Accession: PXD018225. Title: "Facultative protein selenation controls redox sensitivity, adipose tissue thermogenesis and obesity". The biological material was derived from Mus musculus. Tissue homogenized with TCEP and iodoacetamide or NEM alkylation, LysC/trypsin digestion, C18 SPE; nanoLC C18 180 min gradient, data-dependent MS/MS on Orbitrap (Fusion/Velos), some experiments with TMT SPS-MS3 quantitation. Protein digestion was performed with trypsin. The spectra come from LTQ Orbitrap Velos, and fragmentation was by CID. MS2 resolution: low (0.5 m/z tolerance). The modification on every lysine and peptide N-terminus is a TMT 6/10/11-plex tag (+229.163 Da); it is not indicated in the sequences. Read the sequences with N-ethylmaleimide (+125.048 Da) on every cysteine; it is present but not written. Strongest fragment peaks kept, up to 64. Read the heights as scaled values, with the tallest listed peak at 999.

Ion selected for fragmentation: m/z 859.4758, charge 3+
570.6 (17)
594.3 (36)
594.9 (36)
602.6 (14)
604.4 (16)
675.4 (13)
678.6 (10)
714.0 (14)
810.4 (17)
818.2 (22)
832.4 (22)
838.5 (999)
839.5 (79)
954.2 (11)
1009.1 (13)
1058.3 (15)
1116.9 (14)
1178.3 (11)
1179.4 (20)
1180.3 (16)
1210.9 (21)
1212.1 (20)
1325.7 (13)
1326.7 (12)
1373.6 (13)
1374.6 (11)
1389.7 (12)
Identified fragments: 1389.7 y12, 594.3 b7++
Proposed sequence: DMAGLLKPAACTM(ox)LVSSLR
Probability: 90%
Mass error: +4.4 ppm
Observed mass: 2575.406 Da
Residues whose order the peaks leave open: D1-K7, P8-R19